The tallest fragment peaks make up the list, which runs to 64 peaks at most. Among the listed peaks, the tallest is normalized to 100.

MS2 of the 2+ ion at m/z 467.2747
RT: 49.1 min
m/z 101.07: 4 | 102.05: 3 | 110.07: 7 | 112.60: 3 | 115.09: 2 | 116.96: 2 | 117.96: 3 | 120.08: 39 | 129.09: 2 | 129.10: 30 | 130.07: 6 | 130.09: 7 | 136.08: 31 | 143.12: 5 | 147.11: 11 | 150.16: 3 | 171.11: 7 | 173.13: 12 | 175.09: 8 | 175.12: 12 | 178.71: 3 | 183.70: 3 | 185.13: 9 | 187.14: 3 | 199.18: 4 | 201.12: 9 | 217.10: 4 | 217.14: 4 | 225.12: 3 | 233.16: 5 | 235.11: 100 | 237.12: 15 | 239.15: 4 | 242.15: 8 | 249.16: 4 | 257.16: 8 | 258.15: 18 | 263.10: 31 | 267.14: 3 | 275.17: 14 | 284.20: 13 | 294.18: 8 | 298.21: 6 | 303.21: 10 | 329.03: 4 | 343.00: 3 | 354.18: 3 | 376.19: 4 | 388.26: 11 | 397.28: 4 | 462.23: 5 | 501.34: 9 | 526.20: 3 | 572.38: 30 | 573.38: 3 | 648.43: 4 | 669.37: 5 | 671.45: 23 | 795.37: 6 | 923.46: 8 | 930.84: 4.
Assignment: DFVAILQK (0.50); alternatively DFVALLQK (0.50)
Leucine and isoleucine cannot be told apart here.
Precursor neutral mass: 932.535 Da
Fragment assignments (top candidate):
* 101.07 = imm(Q)
* 120.08 = imm(F)
* 129.10 = y1-H2O
* 130.09 = y1-NH3
* 143.12 = internal-VA-CO
* 147.11 = y1
* 171.11 = internal-VA
* 185.13 = internal-AI
* 235.11 = a2
* 242.15 = internal-LQ
* 257.16 = y2-H2O
* 258.15 = y2-NH3
* 263.10 = b2
* 275.17 = y2
* 284.20 = internal-VAI
* 298.21 = internal-AIL
* 388.26 = y3
* 397.28 = internal-VAIL
* 501.34 = y4
* 572.38 = y5
* 671.45 = y6

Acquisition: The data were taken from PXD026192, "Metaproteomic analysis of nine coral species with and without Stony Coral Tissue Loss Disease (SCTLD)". Experimental condition: organism: Pseudodiploria strigosa; material: coral nubbin (tissue with skeleton). The peptides result from digestion with trypsin. The instrument in this experiment was Orbitrap Fusion Lumos.